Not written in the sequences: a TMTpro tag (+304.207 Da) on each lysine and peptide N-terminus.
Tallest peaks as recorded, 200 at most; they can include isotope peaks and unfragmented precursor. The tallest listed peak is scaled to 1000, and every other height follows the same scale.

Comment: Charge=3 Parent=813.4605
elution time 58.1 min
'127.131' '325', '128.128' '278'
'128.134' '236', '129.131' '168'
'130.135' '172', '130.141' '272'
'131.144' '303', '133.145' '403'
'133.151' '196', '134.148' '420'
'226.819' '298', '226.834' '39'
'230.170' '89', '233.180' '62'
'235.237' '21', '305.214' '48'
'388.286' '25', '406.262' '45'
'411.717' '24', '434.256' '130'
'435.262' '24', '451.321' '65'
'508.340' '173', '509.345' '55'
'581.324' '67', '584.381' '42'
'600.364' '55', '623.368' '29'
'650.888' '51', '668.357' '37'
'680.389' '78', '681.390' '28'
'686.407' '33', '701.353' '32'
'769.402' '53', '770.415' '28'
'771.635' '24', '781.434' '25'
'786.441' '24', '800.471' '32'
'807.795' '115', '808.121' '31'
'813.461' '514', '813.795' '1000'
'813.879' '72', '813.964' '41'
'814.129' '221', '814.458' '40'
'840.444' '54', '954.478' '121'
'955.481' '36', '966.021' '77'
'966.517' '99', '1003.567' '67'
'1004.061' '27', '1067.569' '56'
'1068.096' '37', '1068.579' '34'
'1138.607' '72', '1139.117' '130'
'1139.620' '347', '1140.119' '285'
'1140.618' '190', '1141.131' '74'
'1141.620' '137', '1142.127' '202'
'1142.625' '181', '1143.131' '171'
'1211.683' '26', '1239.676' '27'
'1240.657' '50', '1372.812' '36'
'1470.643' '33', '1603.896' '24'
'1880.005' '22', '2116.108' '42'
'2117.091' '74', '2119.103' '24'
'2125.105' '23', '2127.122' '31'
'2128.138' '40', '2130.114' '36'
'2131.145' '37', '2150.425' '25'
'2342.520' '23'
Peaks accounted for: 127.131 reporter | 128.128 reporter | 128.134 reporter | 129.131 reporter | 130.135 reporter | 130.141 reporter | 131.144 reporter | 133.145 reporter | 133.151 reporter | 134.148 reporter | 305.214 intact tag | 406.262 a1 | 434.256 b1 | 435.262 b1 isotope | 451.321 y1 | 508.340 y2 | 509.345 y2 isotope | 581.324 b2 | 600.364 y6(2+) | 623.368 y3 | 650.888 y7(2+) | 668.357 b3 | 680.389 y4 | 681.390 y4 isotope | 686.407 y8(2+) | 769.402 b4 | 813.461 precursor(3+) | 813.795 precursor(3+) isotope | 814.129 precursor(3+) 2nd isotope | 814.458 precursor(3+) 3rd isotope | 840.444 b5 | 954.478 b6 | 955.481 b6 isotope | 966.021 b13(2+) | 966.517 b13(2+) isotope | 1067.569 b7 | 1068.579 b7 isotope | 1138.607 b8
Matches:
  EFSTANLATSKGDGK (confidence 0.99)
Mods: only the fixed ones; Molecular formula: C88[13C]21H179N21[15N]6O34; Mass error: -1.5 ppm; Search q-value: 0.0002; Organism: Bdellovibrio bacteriovorus; Neutral mass: 2437.360 Da; Residues the ladder does not order: S10-K11

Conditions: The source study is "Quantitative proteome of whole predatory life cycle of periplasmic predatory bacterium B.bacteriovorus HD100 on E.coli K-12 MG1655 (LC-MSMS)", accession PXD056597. The sample comes from Bdellovibrio bacteriovorus HD100. Experimental condition: strain: HD100 and K-12 MG1655; material: cell pellet; genotype: wild type; medium: Ca/HEPES buffer. Digestion: trypsin. Data acquired on Orbitrap Fusion Lumos.